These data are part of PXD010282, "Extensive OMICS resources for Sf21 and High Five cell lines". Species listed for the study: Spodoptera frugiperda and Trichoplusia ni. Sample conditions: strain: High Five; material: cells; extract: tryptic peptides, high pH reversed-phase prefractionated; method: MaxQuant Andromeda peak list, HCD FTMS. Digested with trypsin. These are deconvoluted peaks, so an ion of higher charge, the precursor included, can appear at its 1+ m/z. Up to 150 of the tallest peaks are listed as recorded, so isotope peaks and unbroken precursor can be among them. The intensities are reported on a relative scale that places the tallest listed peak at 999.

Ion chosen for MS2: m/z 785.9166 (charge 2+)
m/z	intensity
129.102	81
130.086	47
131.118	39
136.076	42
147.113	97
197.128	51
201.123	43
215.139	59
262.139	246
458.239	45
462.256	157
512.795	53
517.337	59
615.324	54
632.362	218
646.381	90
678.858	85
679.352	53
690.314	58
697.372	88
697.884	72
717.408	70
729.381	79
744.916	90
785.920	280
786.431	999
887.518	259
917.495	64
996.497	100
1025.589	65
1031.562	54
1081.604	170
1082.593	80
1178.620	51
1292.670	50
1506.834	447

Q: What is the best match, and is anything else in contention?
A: {"ITGAM[+15.9949]GHGLAALSLDK": "99%"}

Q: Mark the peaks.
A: 147.113 = y1, 262.139 = y2, 462.256 = y4, 646.381 = y6, 717.408 = y7, 887.518 = y9, 512.795 = y10 2+, 1081.604 = y11, 678.858 = y14 2+, 729.381 = y15 2+, 215.139 = b2, 996.497 = b11, 129.102 = y1-H2O, 130.086 = y1-NH3, 697.372 = y15-CH4SO 2+, 197.128 = b2-H2O, 1178.620 = b13-H2O, 785.920 = prec 2+, 201.123 = int(LS)

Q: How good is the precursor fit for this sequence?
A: With a calculated m/z of 785.9165, the error comes to +0.1 ppm.

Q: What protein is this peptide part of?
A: Intermembrane lipid transfer protein Vps13 (LOC118268319, A0A9R0EA62, Spodoptera frugiperda), residues 3046 to 3061 (other genes whose proteins hold it: 3).

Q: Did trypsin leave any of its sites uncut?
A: No, none.